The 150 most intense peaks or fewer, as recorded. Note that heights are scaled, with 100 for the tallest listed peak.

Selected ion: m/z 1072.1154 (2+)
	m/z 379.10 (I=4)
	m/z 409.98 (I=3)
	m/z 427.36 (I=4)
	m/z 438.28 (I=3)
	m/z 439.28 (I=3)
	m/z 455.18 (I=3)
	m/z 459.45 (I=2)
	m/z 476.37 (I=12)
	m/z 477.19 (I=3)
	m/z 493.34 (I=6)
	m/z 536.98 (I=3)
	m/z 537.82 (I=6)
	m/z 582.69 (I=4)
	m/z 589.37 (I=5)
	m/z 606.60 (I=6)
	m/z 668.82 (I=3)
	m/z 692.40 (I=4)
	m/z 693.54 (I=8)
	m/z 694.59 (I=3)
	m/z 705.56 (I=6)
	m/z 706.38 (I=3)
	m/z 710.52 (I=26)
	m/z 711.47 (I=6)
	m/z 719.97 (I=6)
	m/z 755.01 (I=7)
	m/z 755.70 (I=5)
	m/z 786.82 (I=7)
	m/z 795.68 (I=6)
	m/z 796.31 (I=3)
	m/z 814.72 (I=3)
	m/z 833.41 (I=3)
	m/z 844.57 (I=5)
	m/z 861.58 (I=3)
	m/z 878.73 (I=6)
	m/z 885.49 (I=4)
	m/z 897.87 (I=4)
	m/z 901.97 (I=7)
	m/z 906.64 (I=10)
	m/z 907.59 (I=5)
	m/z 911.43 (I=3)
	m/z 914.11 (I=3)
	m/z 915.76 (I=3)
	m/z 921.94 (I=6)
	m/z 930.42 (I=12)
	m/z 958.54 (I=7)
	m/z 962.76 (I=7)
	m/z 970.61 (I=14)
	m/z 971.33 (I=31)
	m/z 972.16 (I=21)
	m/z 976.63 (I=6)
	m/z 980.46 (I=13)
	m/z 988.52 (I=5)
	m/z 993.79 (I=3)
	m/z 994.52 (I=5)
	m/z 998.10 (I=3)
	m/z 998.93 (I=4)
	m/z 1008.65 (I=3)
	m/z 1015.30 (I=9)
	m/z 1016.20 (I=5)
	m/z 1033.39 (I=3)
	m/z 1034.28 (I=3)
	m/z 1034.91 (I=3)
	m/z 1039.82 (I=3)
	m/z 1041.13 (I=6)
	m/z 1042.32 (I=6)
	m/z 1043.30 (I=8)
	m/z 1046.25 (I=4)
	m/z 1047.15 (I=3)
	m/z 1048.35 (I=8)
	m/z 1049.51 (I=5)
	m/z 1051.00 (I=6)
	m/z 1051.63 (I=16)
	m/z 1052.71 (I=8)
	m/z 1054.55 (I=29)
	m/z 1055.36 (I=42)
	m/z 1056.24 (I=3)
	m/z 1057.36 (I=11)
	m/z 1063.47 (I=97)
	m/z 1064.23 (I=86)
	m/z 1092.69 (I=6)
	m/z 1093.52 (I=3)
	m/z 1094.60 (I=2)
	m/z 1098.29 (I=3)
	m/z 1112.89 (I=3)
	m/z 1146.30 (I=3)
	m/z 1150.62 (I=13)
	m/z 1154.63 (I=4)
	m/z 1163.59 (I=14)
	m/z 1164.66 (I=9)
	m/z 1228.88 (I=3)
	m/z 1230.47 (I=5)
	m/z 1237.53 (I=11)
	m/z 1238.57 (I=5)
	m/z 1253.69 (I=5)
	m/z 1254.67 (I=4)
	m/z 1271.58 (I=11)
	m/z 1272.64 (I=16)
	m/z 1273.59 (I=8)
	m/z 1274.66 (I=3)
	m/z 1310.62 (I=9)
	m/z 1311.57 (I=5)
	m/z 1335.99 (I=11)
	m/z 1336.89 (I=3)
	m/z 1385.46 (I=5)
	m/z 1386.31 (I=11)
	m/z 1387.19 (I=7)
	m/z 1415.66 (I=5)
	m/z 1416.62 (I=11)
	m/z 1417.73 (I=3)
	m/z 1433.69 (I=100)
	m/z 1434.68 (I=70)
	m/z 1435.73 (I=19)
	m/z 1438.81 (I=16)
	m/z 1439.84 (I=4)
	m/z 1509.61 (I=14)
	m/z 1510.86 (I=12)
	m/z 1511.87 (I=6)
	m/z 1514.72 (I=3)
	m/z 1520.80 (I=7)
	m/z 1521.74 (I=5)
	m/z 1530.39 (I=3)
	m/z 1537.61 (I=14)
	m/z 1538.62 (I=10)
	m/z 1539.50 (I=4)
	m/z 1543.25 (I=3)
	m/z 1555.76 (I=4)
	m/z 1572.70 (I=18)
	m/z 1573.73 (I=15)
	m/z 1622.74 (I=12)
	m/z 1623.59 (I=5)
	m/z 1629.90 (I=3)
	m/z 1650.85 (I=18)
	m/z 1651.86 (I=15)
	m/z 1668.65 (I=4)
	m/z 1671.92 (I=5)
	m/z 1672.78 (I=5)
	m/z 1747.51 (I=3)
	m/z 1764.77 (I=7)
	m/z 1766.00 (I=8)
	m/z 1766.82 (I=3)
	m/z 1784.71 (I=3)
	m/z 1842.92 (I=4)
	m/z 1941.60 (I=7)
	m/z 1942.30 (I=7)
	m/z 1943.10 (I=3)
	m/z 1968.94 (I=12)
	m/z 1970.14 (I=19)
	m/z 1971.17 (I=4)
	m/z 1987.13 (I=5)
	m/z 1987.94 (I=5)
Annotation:
379.10  y3 +GFR
493.34  y4 +N
833.41  y7 +QVI
980.46  y8 +F
1051.63  y9 +A
1150.62  y10 +V
1237.53  y11 +S
1433.69  y13 +PV
930.42  y17++
1015.30  y19++ +AV
455.18  b5
710.52  b7 +VR
906.64  b9 +PV
1092.69  b11 +SV
1163.59  b12 +A
1310.62  b13 +F
1438.81  b14 +Q
1537.61  b15 +V
1650.85  b16 +I
1968.94  b19 +NGF
1415.66  y13-H2O
1416.62  y13-NH3
1572.70  y14-NH3
1671.92  y15-NH3
970.61  y18-H2O++
438.28  b5-NH3
692.40  b7-H2O
1520.80  b15-NH3
1063.47  prec-H2O++
711.47  b7 iso1
907.59  b9 iso1
1052.71  y9 iso1
1093.52  b11 iso1
1164.66  b12 iso1
1238.57  y11 iso1
1311.57  b13 iso1
1417.73  y13-NH3 iso1
1434.68  y13 iso1
1439.84  b14 iso1
1521.74  b15-NH3 iso1
1538.62  b15 iso1
1573.73  y14-NH3 iso1
1651.86  b16 iso1
1672.78  y15-NH3 iso1
Assignment: NAVGLVRPVSVAFQVINGFR
Confidence in the match: 99%
Alternative assignments: n/a
Elemental formula: C98H159N29O25
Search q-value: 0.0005

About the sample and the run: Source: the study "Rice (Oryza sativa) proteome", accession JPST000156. The sample analysed here came from Oryza sativa. Cleavage enzyme: trypsin. Instrument: LTQ Orbitrap. Fragment masses are of low resolution, good to about 0.5 m/z.